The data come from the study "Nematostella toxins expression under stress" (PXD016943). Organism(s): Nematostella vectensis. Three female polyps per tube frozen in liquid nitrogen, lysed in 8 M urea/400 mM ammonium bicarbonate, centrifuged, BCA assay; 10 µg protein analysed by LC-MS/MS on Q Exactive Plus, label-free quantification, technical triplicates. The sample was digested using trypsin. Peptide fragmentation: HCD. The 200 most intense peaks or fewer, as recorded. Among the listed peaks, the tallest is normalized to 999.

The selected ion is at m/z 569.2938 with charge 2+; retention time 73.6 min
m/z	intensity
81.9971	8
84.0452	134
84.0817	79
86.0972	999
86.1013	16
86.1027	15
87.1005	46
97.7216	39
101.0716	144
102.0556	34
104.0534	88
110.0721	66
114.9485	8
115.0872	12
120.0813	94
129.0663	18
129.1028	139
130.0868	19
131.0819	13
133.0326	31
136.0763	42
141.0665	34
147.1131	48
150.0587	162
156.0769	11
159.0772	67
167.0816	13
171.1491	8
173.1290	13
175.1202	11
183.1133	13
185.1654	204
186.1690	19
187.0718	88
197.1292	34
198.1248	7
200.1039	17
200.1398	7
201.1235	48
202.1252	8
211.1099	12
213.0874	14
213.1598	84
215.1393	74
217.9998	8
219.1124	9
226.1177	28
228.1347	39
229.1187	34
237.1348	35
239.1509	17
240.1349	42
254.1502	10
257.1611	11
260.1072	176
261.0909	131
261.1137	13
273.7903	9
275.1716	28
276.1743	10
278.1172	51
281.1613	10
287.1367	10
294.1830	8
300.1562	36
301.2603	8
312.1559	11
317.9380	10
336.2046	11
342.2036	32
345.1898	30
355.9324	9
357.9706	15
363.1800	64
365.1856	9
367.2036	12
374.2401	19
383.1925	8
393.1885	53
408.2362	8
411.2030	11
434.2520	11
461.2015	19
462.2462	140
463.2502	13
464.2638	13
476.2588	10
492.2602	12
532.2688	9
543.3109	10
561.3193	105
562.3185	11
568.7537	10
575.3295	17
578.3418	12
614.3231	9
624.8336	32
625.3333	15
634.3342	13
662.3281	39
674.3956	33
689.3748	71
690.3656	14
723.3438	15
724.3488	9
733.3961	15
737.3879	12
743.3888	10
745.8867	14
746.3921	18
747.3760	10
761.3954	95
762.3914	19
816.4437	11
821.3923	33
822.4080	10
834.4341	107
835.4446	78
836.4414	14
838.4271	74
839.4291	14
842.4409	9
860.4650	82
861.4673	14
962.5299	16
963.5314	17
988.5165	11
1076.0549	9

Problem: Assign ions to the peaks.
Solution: [(150.0587, "y1 +M"), (278.1172, "y2 +Q"), (476.2588, "y4 +VV"), (838.4271, "y7 +PQH"), (187.0718, "b2 +AD"), (300.1562, "b3 +L"), (662.3281, "b6 +PQH"), (761.3954, "b7 +V"), (860.4650, "b8 +V"), (988.5165, "b9 +Q"), (260.1072, "y2-H2O"), (261.0909, "y2-NH3"), (821.3923, "y7-NH3"), (411.2030, "y7-NH3++"), (743.3888, "b7-H2O"), (159.0772, "a2"), (634.3342, "a6"), (733.3961, "a7"), (198.1248, "int PQ-CO"), (200.1398, "int VQ-CO"), (201.1235, "int DL-CO"), (226.1177, "int PQ"), (228.1347, "int VQ"), (229.1187, "int DL"), (237.1348, "int HV"), (336.2046, "int HVV"), (363.1800, "int PQH"), (462.2462, "int PQHV"), (464.2638, "int QHVV"), (561.3193, "int PQHVV"), (689.3748, "int PQHVVQ"), (84.0452, "imm Q-NH3"), (86.0972, "imm L/I"), (101.0716, "imm Q"), (104.0534, "imm M"), (110.0721, "imm H"), (87.1005, "imm L/I iso1"), (202.1252, "int DL-CO iso1"), (261.1137, "y2-H2O iso1"), (463.2502, "int PQHV iso1"), (562.3185, "int PQHVV iso1"), (839.4291, "y7 iso1"), (861.4673, "b8 iso1")]

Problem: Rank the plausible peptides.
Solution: ADLPQHVVQM (98%)

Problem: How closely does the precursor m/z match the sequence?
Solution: The calculated m/z comes out at 569.2897, for an error of +7.2 ppm.

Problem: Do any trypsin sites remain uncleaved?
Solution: Zero.